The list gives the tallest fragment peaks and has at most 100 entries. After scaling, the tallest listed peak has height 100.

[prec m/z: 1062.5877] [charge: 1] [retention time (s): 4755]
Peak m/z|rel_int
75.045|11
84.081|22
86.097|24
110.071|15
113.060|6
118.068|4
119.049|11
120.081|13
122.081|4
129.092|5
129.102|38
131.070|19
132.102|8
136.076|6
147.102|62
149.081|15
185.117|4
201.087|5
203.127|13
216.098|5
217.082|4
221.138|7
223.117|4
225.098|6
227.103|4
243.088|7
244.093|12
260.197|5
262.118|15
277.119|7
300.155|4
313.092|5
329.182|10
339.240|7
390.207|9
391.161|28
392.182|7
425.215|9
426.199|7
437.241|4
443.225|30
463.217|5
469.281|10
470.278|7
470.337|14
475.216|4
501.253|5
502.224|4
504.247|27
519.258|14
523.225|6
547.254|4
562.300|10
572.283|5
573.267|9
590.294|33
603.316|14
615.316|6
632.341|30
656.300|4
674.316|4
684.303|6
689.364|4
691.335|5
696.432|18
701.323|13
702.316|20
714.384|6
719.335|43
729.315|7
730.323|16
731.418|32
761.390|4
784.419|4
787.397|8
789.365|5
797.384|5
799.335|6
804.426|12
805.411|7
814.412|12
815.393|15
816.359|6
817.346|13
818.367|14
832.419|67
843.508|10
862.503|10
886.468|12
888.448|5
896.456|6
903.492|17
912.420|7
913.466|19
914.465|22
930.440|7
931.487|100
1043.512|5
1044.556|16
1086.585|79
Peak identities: 84.081 [imm K-NH3], 86.097 [imm L/I], 120.081 [imm F], 132.102 [y(1)], 201.087 [b(2)], 329.182 [b(3)], 391.161 [internal NFE], 425.215 [b(4)-H2O], 426.199 [b(4)-NH3], 443.225 [b(4)], 504.247 [internal NFEL], 519.258 [internal EKNF], 562.300 [a(5)], 572.283 [b(5)-H2O], 573.267 [b(5)-NH3], 590.294 [b(5)], 701.323 [b(6)-H2O], 702.316 [b(6)-NH3], 719.335 [b(6)], 804.426 [a(7)], 814.412 [b(7)-H2O], 815.393 [b(7)-NH3], 832.419 [b(7)], 862.503 [y(7)], 903.492 [a(8)], 914.465 [b(8)-NH3], 931.487 [b(8)]
Peptide call: AEKNFELVI
Conf.: near certain, 99%
Could also be: none
Calculated monoisotopic mass: 1061.5757 Da
Mass error: +4.4 ppm
Matched intensity: 43%
Bond coverage: 7 of 8
From protein: Multifunctional protein CAD (CAD, P27708)
Measured neutral mass: 1061.580 Da
Stretches of unproven order: A1-E2

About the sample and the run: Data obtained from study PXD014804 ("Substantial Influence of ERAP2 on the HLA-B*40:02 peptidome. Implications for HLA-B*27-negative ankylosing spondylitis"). The biological material was derived from Homo sapiens. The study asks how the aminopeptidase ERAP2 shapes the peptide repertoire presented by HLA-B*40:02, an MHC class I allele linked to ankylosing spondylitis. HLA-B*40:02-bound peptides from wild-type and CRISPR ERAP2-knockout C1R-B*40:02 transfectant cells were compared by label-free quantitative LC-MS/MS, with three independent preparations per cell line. Prep note: protease digestion skipped. MS instrument: Q Exactive | fragmentation: HCD.